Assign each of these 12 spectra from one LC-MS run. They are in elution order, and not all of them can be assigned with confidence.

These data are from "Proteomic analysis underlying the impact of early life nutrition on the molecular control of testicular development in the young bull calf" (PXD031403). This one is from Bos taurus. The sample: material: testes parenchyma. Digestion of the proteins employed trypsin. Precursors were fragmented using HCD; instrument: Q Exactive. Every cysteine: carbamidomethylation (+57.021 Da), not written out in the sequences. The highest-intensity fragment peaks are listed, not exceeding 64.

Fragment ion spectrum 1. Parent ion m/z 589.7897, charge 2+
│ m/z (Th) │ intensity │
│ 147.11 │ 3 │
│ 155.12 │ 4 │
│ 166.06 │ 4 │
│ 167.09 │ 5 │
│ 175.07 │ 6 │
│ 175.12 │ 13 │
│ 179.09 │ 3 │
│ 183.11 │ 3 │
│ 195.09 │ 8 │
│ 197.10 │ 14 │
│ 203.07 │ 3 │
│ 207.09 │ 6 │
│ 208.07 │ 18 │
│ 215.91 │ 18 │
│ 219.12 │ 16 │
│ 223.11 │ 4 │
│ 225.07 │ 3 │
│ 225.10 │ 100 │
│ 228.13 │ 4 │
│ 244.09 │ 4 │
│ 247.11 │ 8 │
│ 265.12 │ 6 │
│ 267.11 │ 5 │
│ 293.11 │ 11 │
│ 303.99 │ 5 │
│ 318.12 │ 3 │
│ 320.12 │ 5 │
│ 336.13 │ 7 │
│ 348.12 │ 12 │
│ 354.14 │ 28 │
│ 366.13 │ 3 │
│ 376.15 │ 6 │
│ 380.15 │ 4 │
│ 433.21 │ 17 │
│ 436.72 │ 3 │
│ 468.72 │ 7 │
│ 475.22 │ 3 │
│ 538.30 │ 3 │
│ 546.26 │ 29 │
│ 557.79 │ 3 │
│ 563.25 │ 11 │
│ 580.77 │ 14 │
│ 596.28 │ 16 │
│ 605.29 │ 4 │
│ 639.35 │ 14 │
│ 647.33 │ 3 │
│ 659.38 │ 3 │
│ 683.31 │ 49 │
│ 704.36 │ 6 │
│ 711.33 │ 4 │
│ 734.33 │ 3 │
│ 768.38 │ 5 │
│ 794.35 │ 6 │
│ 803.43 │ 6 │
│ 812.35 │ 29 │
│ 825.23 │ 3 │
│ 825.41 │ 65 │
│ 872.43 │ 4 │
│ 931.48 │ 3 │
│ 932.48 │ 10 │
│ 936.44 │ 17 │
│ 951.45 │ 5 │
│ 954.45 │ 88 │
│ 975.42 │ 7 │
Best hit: M[+15.9949]VEVVQN[+0.9840]QSK (doubtful, 25%); M[+15.9949]VEVVQ[+0.9840]NQSK (doubtful, 20%); M[+15.9949]VEVVQNQ[+0.9840]SK (doubtful, 10%)
Localization is not certain.
Peak annotations under the best match: [(147.11, "y1"), (183.11, "b2-CH4SO"), (219.12, "a2"), (247.11, "b2"), (376.15, "b3"), (475.22, "b4"), (557.79, "precursor-CH4SO++"), (605.29, "y5"), (704.36, "y6"), (803.43, "y7")]

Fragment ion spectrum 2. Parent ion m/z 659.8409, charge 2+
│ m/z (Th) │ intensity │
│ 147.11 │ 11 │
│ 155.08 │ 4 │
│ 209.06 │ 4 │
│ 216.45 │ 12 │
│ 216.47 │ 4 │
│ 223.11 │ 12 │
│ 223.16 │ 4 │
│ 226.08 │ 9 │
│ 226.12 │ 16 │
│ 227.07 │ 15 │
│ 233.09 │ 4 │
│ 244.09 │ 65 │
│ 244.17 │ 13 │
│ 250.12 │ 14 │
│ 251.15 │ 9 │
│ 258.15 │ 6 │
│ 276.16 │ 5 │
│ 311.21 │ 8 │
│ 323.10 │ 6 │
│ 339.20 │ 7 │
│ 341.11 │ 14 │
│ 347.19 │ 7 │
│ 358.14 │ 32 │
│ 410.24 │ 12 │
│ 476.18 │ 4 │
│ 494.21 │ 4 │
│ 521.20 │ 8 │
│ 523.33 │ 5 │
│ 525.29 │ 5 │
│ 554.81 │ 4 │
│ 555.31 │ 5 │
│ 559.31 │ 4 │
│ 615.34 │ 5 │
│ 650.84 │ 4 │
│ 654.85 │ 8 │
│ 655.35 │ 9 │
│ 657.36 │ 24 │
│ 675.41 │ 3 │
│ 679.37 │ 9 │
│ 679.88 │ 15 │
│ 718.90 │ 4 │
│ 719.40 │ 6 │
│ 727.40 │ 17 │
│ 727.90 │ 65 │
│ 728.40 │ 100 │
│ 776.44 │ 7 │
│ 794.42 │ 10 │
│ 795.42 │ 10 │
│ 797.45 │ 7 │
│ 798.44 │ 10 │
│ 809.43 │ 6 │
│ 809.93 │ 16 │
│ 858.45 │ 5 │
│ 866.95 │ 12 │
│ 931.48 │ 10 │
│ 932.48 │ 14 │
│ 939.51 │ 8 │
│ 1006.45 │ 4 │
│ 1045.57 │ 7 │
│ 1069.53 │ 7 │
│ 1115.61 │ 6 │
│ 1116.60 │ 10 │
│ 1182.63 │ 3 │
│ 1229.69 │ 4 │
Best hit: SYQYTTSVLQK isolated at M+1 (tentative, 60%)
Peak annotations: [(147.11, "y1"), (223.11, "a2"), (233.09, "b2-H2O"), (258.15, "y2-NH3"), (525.29, "y9-H2O++"), (675.41, "y6"), (776.44, "y7"), (939.51, "y8")]

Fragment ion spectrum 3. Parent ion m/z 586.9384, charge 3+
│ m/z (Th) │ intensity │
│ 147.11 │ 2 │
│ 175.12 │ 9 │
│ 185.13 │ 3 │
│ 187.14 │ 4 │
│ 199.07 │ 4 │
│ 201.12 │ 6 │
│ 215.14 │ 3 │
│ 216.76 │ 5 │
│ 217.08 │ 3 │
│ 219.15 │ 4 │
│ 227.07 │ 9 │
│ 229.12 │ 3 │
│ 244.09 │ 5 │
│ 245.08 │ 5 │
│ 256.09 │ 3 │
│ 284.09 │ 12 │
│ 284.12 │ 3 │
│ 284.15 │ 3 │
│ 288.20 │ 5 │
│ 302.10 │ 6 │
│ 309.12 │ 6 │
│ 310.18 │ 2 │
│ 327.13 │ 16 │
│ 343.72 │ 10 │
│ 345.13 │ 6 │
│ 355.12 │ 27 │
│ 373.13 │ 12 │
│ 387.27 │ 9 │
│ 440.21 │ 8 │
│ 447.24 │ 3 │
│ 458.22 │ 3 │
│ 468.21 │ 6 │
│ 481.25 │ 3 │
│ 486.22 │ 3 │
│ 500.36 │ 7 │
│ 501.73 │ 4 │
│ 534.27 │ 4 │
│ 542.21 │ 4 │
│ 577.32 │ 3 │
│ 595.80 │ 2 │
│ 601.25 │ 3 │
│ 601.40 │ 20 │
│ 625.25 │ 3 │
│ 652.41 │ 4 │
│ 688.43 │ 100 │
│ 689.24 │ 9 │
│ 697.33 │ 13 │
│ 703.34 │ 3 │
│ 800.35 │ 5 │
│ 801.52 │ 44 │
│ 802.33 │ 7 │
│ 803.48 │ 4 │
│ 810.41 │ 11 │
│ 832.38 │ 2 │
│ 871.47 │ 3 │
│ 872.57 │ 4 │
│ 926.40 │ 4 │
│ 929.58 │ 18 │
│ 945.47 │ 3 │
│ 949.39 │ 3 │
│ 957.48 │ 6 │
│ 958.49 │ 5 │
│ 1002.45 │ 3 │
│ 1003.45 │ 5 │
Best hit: PADEEM[+15.9949]LFIYSHYK (fairly confident, 90%)
Peak annotations: [(147.11, "y1"), (284.12, "b3"), (310.18, "y2"), (447.24, "y3"), (534.27, "y4"), (542.21, "b5"), (625.25, "b6-CH4SO"), (689.24, "b6"), (697.33, "y5"), (802.33, "b7"), (810.41, "y6"), (949.39, "b8"), (957.48, "y7")]

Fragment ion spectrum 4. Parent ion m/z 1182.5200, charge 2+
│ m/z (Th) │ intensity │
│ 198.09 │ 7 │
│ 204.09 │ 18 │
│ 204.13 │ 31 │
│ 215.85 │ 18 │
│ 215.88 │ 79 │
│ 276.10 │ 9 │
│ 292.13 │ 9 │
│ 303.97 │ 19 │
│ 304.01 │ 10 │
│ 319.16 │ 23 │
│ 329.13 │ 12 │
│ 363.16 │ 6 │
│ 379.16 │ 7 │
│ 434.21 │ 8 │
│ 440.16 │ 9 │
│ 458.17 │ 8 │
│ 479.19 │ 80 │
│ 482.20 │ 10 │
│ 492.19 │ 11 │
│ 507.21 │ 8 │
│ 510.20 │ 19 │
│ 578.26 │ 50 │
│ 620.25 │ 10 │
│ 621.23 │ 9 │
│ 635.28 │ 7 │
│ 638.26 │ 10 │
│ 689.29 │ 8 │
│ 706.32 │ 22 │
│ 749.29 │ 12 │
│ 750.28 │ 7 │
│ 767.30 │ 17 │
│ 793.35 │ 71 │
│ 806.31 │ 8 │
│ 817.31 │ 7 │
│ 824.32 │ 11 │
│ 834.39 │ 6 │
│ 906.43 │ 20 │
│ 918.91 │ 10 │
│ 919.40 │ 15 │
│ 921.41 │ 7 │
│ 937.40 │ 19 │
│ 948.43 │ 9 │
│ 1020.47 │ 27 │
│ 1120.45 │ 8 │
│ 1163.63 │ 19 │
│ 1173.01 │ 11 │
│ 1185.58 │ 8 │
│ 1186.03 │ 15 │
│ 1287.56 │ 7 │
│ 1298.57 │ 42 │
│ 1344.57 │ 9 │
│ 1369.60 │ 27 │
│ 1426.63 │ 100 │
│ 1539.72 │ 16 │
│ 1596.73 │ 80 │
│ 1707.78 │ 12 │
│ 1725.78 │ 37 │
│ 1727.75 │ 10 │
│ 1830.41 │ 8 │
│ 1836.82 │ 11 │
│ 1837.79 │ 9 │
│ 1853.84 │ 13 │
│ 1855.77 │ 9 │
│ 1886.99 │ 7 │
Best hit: MGSAYQEGLGADYNLSQVCDGK isolated at M+1 (confident, 99%)
Peak annotations: [(204.13, "y2"), (276.10, "b3"), (292.13, "YQ internal"), (319.16, "y3"), (329.13, "b4-H2O"), (363.16, "AYQ internal"), (379.16, "GSAY internal"), (479.19, "y4"), (482.20, "a5"), (492.19, "b5-H2O"), (510.20, "b5"), (578.26, "y5"), (620.25, "b6-H2O"), (621.23, "b6-NH3"), (638.26, "b6"), (689.29, "y6-NH3"), (706.32, "y6"), (749.29, "b7-H2O"), (750.28, "b7-NH3"), (767.30, "b7"), (793.35, "y7"), (806.31, "b8-H2O"), (824.32, "b8"), (906.43, "y8"), (918.91, "y17-NH3++"), (919.40, "b9-H2O"), (937.40, "b9"), (1020.47, "y9"), (1173.01, "precursor-H2O++"), (1298.57, "y11"), (1369.60, "y12"), (1426.63, "y13"), (1539.72, "y14"), (1596.73, "y15"), (1707.78, "y16-H2O"), (1725.78, "y16"), (1836.82, "y17-NH3"), (1853.84, "y17")]

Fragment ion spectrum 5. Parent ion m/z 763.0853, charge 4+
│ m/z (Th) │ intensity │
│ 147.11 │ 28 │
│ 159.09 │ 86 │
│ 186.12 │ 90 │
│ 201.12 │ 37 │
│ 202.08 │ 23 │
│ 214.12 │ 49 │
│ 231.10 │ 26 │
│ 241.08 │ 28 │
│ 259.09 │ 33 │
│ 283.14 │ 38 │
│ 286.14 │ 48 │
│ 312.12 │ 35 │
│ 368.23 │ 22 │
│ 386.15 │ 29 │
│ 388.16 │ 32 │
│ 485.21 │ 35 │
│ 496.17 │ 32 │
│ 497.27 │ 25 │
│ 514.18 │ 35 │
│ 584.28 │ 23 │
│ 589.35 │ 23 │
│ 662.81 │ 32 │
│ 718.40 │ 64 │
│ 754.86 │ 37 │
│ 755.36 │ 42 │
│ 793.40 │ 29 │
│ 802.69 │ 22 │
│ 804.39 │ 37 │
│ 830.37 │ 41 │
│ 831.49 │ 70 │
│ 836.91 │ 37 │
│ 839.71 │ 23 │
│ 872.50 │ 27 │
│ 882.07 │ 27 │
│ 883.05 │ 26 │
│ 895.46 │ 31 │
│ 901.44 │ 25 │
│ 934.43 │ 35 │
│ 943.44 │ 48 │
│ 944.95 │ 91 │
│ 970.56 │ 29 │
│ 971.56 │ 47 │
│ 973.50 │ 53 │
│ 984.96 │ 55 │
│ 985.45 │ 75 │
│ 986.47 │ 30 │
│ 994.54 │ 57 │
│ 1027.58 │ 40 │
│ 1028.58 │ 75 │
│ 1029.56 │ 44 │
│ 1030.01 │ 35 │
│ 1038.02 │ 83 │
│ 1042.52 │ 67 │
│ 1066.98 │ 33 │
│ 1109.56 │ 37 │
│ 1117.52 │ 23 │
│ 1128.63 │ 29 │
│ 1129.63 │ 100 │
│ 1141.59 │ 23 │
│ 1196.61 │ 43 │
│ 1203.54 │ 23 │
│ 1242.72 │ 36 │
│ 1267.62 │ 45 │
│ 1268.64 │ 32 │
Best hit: NSWQEGDTYTCVVMHEALHN[+0.9840]HYTQK (doubtful, 25%); NSWQEGDTYTCVVMHEALHNHYTQ[+0.9840]K (doubtful, 20%)
Localization is not certain.
Peak annotations under the best match: [(147.11, "y1"), (159.09, "Imm-W"), (202.08, "b2"), (388.16, "b3"), (755.36, "y12++"), (934.43, "y15++"), (984.96, "y16++")]

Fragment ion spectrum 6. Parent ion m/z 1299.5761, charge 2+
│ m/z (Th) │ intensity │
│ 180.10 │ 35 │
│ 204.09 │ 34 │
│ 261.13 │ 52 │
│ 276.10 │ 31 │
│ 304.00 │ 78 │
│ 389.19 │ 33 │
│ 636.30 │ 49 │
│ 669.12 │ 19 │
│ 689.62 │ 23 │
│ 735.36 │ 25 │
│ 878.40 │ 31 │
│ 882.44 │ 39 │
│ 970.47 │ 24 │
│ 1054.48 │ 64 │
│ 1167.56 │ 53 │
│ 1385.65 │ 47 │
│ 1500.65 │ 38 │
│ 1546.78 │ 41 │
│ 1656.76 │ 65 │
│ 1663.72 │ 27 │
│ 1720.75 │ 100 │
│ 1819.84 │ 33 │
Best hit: IM[+15.9949]QSSSEVGYDAMLGDFVNM[+31.9898]VEK (doubtful, 20%); IM[+15.9949]QSSSEVGYDAM[+31.9898]LGDFVNMVEK (doubtful, 15%)
Localization is not certain.
Peak annotations under the best match: [(261.13, "b2"), (389.19, "b3"), (878.40, "b8"), (1385.65, "y12"), (1500.65, "y13"), (1663.72, "y14"), (1720.75, "y15"), (1819.84, "y16")]

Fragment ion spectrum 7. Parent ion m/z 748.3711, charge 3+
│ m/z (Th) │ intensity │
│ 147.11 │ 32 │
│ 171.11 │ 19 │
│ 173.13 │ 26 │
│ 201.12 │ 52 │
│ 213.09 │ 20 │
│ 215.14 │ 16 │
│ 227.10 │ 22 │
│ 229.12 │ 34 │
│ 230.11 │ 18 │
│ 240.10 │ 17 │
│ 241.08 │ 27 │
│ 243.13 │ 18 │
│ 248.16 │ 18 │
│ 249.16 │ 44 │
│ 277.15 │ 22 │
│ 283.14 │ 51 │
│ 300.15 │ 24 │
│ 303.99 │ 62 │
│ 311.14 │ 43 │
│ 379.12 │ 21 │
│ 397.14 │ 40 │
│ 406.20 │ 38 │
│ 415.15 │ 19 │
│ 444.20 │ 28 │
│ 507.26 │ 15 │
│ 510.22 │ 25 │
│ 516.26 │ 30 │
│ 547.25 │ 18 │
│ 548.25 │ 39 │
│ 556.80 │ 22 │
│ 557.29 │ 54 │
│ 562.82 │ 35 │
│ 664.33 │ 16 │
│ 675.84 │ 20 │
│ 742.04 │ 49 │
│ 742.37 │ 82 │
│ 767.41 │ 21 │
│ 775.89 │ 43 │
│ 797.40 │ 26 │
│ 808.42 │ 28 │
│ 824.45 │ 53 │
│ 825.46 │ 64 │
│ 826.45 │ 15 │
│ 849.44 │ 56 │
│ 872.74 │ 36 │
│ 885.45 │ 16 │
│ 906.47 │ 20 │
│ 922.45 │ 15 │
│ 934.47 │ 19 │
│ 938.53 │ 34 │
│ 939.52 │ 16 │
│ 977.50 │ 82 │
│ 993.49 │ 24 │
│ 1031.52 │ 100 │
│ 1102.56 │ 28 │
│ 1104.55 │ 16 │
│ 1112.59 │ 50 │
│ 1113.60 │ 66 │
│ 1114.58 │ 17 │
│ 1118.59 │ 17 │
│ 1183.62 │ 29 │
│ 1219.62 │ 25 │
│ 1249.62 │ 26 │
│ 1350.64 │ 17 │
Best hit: QESSLFSLTFAPHGYTEVTK isolated at M+1 (fairly confident, 95%)
Peak annotations: [(147.11, "y1"), (230.11, "a2"), (240.10, "b2-H2O"), (241.08, "b2-NH3"), (248.16, "y2"), (415.15, "b4-NH3"), (507.26, "y9-H2O++"), (516.26, "y9++"), (675.84, "y12++"), (742.04, "precursor-H2O+++"), (742.37, "precursor-NH3+++"), (775.89, "y14++"), (797.40, "y7"), (849.44, "y15++"), (934.47, "y8"), (993.49, "b9"), (1031.52, "y9"), (1102.56, "y10"), (1249.62, "y11")]

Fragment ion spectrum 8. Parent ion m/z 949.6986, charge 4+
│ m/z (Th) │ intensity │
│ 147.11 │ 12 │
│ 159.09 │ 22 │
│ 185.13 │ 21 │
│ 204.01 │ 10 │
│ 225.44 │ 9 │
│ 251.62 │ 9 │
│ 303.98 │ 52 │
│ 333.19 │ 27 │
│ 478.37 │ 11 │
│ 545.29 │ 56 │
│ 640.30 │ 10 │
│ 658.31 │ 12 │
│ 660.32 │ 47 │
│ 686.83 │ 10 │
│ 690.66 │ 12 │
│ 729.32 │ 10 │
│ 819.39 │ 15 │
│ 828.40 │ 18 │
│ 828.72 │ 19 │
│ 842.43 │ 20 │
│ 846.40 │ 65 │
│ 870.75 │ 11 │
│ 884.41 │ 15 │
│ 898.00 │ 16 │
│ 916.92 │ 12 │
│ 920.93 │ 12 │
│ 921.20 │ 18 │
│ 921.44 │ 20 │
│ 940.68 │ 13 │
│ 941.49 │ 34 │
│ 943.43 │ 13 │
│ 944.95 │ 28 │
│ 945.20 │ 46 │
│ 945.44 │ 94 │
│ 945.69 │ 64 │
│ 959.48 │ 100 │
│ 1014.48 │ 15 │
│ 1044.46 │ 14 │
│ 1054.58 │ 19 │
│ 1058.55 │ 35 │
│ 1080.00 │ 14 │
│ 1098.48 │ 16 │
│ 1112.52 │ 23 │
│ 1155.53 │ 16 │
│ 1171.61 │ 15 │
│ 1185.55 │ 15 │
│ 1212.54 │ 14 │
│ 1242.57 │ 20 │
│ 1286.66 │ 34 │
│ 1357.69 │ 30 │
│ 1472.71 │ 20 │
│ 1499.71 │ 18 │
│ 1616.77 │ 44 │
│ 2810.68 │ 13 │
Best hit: DTGNIGQERVDTVNHMADELINSGHSDAATIAEWK isolated at M+1 (tentative, 55%); DTGNIGQERVDTVN[+0.9840]HMADELINSGHSDAATIAEWK (doubtful, 5%)
The 1 Da shift has two readings: isotope or deamidation.
Peak annotations under the best match: [(147.11, "y1"), (159.09, "Imm-W"), (333.19, "y2"), (686.83, "y13++"), (870.75, "y24+++"), (884.41, "b16++"), (921.44, "y17++"), (944.95, "precursor-H2O++++"), (945.20, "precursor-NH3++++"), (945.44, "precursor-NH3++++ isotope"), (945.69, "precursor-NH3++++ 2nd isotope"), (1014.48, "y19++"), (1080.00, "y20++"), (1185.55, "b11"), (1499.71, "b14")]

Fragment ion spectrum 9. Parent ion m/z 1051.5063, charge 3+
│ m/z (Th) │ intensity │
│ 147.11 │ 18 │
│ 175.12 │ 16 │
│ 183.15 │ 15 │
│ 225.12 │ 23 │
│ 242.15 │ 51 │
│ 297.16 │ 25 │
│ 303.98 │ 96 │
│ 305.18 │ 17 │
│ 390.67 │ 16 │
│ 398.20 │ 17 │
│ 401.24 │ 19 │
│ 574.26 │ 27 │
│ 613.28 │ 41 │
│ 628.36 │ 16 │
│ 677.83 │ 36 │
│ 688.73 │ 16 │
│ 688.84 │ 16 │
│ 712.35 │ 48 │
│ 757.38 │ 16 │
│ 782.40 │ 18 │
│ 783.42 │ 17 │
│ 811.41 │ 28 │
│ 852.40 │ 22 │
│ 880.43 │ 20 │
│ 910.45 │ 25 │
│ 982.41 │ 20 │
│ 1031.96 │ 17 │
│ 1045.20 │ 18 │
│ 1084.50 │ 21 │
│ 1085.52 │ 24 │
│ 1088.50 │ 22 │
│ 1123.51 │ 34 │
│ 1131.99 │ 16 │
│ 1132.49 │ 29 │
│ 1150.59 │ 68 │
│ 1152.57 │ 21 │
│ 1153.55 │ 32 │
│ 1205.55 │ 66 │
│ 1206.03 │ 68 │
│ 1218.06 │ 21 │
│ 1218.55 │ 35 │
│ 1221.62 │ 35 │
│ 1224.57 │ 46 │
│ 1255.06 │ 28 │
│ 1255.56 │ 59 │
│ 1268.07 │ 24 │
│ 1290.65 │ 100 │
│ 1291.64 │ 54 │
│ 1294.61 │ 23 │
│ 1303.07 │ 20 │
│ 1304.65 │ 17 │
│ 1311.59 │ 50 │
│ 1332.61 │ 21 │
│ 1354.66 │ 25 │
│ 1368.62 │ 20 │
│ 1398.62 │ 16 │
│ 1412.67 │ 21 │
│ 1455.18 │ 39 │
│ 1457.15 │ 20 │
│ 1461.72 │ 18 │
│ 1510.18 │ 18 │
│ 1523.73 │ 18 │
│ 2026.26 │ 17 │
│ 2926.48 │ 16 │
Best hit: IQSSLLVFCLDDDSPHVTPEDYSQVSAK isolated at M+2 (fairly confident, 90%)
Peak annotations: [(147.11, "y1"), (225.12, "b2-NH3"), (242.15, "b2"), (305.18, "y3"), (398.20, "b4-H2O"), (401.24, "SSLL internal"), (782.40, "y7"), (1131.99, "y20++"), (1132.49, "y20++ isotope"), (1224.57, "y11"), (1255.06, "y22++"), (1255.56, "y22++ isotope"), (1311.59, "y23++"), (1455.18, "y26++")]

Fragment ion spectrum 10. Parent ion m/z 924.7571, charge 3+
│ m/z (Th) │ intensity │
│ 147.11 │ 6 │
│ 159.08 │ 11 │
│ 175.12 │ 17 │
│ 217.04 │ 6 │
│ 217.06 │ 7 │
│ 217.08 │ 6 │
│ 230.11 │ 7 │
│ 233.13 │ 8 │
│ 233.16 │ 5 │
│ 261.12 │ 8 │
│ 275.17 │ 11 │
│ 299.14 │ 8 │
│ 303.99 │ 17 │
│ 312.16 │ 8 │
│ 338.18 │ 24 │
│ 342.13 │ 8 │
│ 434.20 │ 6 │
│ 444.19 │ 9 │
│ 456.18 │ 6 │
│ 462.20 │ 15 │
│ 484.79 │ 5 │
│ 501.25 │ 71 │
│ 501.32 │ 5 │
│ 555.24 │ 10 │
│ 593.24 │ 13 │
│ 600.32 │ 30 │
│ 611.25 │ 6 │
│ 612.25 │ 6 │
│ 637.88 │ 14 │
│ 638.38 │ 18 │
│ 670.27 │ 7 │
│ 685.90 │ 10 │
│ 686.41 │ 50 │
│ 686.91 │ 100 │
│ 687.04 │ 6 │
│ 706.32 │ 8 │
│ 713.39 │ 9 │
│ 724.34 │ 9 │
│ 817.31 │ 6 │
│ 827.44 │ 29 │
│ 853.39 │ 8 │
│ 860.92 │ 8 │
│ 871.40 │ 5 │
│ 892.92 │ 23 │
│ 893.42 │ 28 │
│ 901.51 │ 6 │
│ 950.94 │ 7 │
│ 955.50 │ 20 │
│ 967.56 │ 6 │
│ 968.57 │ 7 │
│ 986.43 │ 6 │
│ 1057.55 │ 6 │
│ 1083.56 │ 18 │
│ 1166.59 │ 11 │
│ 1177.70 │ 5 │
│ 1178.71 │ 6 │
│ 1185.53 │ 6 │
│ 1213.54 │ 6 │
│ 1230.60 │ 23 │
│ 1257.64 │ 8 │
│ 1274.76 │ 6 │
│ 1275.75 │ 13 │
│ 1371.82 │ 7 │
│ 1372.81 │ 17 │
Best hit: SAASYMLFDPEDNVM[+15.9949]QQNLVYYR isolated at M+2 (confident, 99%)
Peak annotations: [(159.08, "b2"), (175.12, "y1"), (230.11, "b3"), (299.14, "b4-H2O"), (338.18, "y2"), (342.13, "DPE internal"), (456.18, "PEDN internal"), (462.20, "b5-H2O"), (501.25, "y3"), (555.24, "PEDNV internal"), (593.24, "b6-H2O"), (600.32, "y4"), (611.25, "b6"), (612.25, "b6 isotope"), (706.32, "b7-H2O"), (713.39, "y5"), (724.34, "b7"), (827.44, "y6"), (853.39, "b8-H2O"), (860.92, "y14-CH4SO++"), (871.40, "b8"), (892.92, "y14++"), (893.42, "y14++ isotope"), (955.50, "y7"), (986.43, "b9"), (1083.56, "y8"), (1166.59, "y9-CH4SO"), (1230.60, "y9")]

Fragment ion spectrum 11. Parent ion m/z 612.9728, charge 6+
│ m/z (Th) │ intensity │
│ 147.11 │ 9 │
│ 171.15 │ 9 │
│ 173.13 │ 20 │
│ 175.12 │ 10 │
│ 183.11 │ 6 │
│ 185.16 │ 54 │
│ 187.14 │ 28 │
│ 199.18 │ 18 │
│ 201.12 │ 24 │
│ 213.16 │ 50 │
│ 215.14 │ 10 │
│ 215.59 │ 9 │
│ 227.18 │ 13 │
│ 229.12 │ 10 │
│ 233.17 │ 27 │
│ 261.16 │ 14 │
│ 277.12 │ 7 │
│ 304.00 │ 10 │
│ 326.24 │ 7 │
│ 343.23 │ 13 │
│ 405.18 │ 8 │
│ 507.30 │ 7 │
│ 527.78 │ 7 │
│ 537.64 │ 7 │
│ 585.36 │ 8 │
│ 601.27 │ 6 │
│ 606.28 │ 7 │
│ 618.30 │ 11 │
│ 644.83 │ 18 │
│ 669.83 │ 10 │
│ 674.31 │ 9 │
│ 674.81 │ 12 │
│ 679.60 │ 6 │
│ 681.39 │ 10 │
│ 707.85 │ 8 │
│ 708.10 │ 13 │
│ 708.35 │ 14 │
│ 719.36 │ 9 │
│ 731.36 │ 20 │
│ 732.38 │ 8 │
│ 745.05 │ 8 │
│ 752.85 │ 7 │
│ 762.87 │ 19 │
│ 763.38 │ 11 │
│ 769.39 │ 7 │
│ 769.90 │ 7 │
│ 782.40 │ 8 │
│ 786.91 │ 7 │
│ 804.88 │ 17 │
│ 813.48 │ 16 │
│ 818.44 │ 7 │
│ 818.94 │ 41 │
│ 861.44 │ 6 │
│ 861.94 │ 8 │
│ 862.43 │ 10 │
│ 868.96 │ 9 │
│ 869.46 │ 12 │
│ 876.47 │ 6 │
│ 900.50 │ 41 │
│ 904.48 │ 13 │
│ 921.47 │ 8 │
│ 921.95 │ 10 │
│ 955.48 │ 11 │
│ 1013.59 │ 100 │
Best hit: FEQVNLLDSN[+0.9840]AVHHIIYDFQPHVIVHCAAER (leaning, 70%); FEQVN[+0.9840]LLDSNAVHHIIYDFQPHVIVHCAAER (doubtful, 10%); FEQVNLLDSNAVHHIIYDFQ[+0.9840]PHVIVHCAAER (doubtful, 5%)
Peak annotations under the best match: [(175.12, "y1"), (277.12, "b2"), (405.18, "b3"), (527.78, "y9++"), (601.27, "b5-NH3"), (606.28, "y5"), (618.30, "b5"), (644.83, "y11++"), (731.36, "b6"), (782.40, "y13++"), (921.47, "y15++"), (955.48, "y8")]

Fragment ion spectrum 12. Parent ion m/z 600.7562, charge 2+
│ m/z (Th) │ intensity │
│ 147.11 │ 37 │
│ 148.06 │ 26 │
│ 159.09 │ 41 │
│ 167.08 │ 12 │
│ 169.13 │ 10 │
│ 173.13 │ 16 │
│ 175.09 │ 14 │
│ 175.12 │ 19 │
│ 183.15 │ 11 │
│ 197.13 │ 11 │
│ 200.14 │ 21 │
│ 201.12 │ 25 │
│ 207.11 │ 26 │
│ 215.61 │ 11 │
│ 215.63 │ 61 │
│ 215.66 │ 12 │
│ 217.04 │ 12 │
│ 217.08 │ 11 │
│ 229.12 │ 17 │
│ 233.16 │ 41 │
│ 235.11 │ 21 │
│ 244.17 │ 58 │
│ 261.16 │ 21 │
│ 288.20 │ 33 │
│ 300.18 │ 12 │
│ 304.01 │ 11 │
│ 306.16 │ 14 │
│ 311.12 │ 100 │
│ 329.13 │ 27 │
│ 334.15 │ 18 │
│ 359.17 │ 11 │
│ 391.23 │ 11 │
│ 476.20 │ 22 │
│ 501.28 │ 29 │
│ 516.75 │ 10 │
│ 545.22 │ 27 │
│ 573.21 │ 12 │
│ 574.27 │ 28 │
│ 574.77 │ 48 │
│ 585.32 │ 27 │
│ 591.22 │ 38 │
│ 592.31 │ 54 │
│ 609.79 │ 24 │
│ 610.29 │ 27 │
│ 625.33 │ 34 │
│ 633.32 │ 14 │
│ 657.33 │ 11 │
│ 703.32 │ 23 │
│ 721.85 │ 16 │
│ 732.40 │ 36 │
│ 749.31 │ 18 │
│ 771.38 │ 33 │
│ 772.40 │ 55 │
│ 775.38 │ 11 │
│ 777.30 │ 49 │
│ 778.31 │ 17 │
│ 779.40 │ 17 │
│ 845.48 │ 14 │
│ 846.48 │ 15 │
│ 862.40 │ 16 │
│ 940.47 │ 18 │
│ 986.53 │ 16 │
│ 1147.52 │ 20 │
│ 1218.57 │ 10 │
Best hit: PCAFDWIYE (confident, 99%)
Peak annotations: [(148.06, "y1"), (159.09, "Imm-W"), (311.12, "y2"), (329.13, "b3"), (476.20, "b4"), (573.21, "b5-H2O"), (591.22, "b5"), (610.29, "y4"), (749.31, "a6"), (777.30, "b6")]